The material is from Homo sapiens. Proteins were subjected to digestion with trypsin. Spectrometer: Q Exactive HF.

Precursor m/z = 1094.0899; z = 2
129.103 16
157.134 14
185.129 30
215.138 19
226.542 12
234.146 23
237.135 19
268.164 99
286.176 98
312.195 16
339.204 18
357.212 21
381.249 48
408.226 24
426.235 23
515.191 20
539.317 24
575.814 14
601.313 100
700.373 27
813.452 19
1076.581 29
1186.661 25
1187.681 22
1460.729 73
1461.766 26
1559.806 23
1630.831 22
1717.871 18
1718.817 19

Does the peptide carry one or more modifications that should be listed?
Yes, carbamidomethylation on C10.

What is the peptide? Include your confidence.
#1 AITIASAVNC[Carbamidomethyl]PLYIVHVMSK, 0.99

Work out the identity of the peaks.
{"y2": 234.146, "y5": 601.313, "y6": 700.373, "y7": 813.452, "y10": 1186.661, "y12": 1460.729, "y13": 1559.806, "y14": 1630.831, "y15": 1717.871, "b2": 185.129, "b3": 286.176, "y1-H2O": 129.103, "b3-H2O": 268.164, "b4-H2O": 381.249, "b6-H2O": 539.317, "a2": 157.134, "int. IT": 215.138, "int. VH": 237.135}

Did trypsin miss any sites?
Count: 0.